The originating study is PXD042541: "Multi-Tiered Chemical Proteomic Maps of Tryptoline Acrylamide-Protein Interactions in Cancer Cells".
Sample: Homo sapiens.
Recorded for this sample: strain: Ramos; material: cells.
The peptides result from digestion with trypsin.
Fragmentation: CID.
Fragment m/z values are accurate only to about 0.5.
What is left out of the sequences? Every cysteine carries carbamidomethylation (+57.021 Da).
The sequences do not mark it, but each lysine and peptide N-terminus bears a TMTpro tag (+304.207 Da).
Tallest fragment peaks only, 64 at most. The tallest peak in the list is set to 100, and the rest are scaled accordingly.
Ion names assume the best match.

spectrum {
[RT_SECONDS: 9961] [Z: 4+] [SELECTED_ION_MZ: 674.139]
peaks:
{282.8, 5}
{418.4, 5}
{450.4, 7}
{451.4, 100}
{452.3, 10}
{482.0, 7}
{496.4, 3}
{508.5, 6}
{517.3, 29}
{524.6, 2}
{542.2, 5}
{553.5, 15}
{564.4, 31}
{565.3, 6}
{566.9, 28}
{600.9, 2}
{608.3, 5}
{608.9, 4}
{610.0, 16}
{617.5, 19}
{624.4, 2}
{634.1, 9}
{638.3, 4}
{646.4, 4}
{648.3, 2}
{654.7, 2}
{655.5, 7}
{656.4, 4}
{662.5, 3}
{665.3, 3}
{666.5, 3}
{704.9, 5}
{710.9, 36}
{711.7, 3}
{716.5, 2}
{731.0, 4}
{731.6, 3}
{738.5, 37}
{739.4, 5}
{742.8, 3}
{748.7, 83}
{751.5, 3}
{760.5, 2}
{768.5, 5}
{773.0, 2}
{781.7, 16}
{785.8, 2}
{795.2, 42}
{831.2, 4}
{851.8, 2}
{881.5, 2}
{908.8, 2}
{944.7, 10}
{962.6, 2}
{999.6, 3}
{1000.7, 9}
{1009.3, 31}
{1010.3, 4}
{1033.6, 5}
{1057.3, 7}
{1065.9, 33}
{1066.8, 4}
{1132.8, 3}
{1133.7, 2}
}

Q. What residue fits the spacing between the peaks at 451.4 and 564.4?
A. The observed gap, 113.0, agrees with the residue mass of leucine or isoleucine (L/I), 113.1.

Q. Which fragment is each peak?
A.
ion	m/z
y1 +K	451.4
y2 +L	564.4
y7(2+)	553.5
y8(2+) +L	610.0
y9(2+) +I	666.5
y10(2+) +E	731.0
y11(2+) +T	781.7
y12(2+) +V	831.2
b1 +I	418.4
b2 +V	517.3
b3 +E	646.4
b4 +N	760.5
b6 +SD	962.6
b7 +A	1033.6
b8 +V	1132.8
b8(2+)	566.9
b9(2+) +T	617.5
b11(2+) +EI	738.5
b12(2+) +L	795.2
b15(2+) +NNA	944.7
b16(2+) +E	1009.3
b17(2+) +L	1065.9
y1 isotope	452.3
y2 isotope	565.3
b8 isotope	1133.7

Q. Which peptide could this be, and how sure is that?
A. IVENSDAVTEILNNAELLK, 0.99

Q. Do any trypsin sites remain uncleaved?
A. No site was missed.

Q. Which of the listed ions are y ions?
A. y1, y2, y7, y8, y9, y10, y11 and y12.